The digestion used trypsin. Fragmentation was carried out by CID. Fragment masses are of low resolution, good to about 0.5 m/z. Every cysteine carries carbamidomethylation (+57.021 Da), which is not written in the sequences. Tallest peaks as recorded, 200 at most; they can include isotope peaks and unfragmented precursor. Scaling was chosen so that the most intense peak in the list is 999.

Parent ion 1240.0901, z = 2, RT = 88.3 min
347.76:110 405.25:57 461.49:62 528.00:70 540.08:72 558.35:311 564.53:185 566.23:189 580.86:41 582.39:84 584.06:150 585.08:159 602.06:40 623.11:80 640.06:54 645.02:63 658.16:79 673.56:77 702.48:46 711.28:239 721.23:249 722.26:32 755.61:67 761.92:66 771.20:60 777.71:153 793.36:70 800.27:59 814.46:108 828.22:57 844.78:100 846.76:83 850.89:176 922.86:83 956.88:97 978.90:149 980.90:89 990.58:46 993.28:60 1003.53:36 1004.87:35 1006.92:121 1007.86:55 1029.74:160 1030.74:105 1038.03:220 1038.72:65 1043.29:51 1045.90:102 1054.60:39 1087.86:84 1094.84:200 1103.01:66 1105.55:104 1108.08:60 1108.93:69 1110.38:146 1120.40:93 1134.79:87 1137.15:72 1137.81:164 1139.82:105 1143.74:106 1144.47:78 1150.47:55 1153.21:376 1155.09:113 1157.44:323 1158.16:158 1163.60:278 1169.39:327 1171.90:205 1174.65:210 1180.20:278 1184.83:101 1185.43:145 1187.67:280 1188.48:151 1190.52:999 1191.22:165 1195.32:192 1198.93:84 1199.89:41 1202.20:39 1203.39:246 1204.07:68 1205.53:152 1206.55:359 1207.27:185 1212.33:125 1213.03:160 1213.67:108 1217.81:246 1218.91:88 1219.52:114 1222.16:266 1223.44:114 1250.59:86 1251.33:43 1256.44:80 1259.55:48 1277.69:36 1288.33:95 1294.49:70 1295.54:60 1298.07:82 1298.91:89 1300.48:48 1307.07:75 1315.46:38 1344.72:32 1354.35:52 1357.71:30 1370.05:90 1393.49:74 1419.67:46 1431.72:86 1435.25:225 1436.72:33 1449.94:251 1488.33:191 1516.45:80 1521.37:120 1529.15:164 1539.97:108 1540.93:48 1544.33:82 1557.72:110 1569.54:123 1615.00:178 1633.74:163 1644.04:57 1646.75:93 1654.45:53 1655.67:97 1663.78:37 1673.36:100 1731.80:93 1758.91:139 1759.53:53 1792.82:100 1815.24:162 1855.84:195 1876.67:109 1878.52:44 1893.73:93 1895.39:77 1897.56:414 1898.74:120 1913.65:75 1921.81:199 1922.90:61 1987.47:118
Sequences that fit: {"ELLLLENDMNALEEMYPQGEK": "90%"}
PTMs: none; Chemical formula: C107H171N25O38S2; Theoretical neutral mass: 2478.1658 Da; Precursor error: -0.1 ppm; Explained intensity: 14%; Cleavages seen: 7 of 20; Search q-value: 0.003; Measured neutral mass: 2478.166 Da; Stretches of unproven order: E1-L5, N7-N10, E13-M15, P17-K21
Labelled peaks: [(558.35, "y5"), (721.23, "y6"), (1110.38, "y9"), (1223.44, "y10"), (1294.49, "y11"), (1897.56, "y16"), (582.39, "b5"), (711.28, "b6"), (1185.43, "b10"), (1256.44, "b11"), (1921.81, "b16"), (540.08, "y5-H2O"), (1157.44, "a10"), (722.26, "y6 13C"), (1295.54, "y11 13C"), (1898.74, "y16 13C"), (1922.90, "b16 13C")]